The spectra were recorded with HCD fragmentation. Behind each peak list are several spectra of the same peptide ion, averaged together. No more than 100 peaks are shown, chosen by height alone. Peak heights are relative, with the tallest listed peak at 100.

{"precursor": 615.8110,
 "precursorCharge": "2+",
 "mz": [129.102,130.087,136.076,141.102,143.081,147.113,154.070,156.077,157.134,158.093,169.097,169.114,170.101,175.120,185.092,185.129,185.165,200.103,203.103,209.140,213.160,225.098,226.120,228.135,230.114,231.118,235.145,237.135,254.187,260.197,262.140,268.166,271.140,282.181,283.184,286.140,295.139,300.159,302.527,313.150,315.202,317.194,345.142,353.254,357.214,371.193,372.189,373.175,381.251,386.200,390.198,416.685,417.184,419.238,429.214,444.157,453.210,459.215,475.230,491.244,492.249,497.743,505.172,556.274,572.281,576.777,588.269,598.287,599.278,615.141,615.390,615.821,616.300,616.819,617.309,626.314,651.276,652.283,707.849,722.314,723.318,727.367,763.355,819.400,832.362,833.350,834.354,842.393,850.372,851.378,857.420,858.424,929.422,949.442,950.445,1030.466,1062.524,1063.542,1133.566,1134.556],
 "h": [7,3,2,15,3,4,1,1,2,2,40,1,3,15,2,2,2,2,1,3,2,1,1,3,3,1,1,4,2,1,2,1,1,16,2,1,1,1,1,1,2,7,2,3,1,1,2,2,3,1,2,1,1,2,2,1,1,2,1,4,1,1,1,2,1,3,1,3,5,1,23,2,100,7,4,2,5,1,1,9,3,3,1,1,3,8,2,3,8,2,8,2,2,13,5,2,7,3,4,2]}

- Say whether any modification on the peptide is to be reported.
  Yes, the peptide carries carbamidomethylation on C7.

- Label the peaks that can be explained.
  y1-18 129.102, y1-17 130.087, a2 141.102, y1 147.113, internal-AI-28 157.134, b2 169.097, b2 iso1 170.101, internal-AI 185.129, internal-IV-28 185.165, internal-QA 200.103, internal-IV 213.160, internal-VQ 228.135, internal-TQ 230.114, a3 254.187, y2 262.140, b3 282.181, b3 iso1 283.184, internal-TQD 345.142, a4 353.254, y3-18 372.189, y3-17 373.175, b4 381.251, y3 390.198, y7-18^2 416.685, y4 491.244, y4 iso1 492.249, internal-C(+57.02)TQD 505.172, y5 651.276, y5 iso1 652.283, y6 722.314, y6 iso1 723.318, y7-18 832.362, y7-17 833.350, y7-17 iso1 834.354, y7 850.372, y7 iso1 851.378, y8 949.442, y8 iso1 950.445, y9 1062.524, y9 iso1 1063.542, y10 1133.566, y10 iso1 1134.556

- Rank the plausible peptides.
  PAIVQAC(+57.02)TQDK
Estimated probability: 0.99

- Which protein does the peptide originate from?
  Acid stress chaperone HdeA (hdeA, P0AES9), residues 81 to 91.